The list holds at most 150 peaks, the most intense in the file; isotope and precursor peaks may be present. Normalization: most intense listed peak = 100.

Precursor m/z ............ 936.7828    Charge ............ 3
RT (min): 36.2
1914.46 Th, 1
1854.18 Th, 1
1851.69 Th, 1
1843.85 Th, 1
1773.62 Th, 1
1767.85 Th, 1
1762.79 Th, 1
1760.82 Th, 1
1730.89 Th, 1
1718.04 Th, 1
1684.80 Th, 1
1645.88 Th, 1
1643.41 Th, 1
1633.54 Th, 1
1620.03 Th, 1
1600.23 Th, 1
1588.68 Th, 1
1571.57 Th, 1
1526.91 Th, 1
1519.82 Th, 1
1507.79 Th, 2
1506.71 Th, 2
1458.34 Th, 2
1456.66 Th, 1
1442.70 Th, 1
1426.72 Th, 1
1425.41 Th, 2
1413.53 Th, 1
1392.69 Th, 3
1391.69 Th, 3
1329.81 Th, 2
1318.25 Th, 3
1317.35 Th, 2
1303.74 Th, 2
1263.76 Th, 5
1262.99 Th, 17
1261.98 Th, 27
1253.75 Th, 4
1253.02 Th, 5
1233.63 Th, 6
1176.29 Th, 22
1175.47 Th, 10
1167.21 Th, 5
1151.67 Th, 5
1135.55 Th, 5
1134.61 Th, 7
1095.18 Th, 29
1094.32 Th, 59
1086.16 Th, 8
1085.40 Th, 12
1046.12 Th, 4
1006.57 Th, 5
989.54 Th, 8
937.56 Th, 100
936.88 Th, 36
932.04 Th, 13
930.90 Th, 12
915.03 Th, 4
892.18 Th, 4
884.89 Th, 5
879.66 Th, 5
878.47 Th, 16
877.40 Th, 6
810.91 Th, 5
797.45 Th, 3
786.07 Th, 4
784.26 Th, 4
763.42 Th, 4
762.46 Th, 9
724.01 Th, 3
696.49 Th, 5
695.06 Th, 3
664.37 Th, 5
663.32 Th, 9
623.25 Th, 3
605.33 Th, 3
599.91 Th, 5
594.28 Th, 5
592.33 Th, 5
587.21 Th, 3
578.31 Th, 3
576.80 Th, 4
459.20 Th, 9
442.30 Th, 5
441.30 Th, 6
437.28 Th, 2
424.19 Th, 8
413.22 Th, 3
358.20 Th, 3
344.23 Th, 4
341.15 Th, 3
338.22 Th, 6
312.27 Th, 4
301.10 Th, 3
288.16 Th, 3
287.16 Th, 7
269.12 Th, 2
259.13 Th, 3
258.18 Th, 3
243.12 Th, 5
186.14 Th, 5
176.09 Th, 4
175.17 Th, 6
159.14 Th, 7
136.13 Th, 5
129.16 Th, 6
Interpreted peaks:
m/z 592.33: y5
m/z 663.32: y6
m/z 762.46: y7
m/z 877.40: y8
m/z 1006.57: y9
m/z 1134.61: y10
m/z 1391.69: y12
m/z 696.49: y12++
m/z 1506.71: y13
m/z 810.91: y14++
m/z 932.04: y16++
m/z 1094.32: y19++
m/z 1175.47: y20++
m/z 1261.98: y22++
m/z 159.14: b2
m/z 287.16: b3
m/z 344.23: b4
m/z 459.20: b5
m/z 1253.75: b23++
m/z 129.16: y1-H2O
m/z 269.12: b3-H2O
m/z 605.33: b6-NH3
m/z 259.13: a3
m/z 594.28: a6
m/z 878.47: y23-H2O+++ or y23-NH3+++
m/z 1085.40: y19-H2O++ or y19-NH3++
m/z 930.90: precursor-H2O+++
m/z 136.13: immonium Y
m/z 664.37: y6 13C
m/z 763.42: y7 13C
m/z 1135.55: y10 13C
m/z 1392.69: y12 13C
m/z 1507.79: y13 13C
Possible identities:
1. TGQGDYPLNNELDKEQEDVASTTRK [near certain, 99%]
PTMs: none
Formula: C116H186N34O47
Calculated mass: 2807.3210 Da
Bond coverage: 16 of 24
Order not shown by the fragments: T1-G2, P7-N9, N10-E11, K14-E15, S21-T23, R24-K25

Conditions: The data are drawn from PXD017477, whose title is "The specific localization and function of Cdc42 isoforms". The origin of the sample is Homo sapiens. The sample: strain: HEK; material: cell lysate; extract: GFP-Trap immunoprecipitation, on-bead trypsin/LysC digest; time: 2 days after transfection. Proteolysis: trypsin. The measurements used Orbitrap Fusion as the mass spectrometer and HCD for fragmentation. Low-resolution MS/MS; allow 0.5 m/z on fragment masses.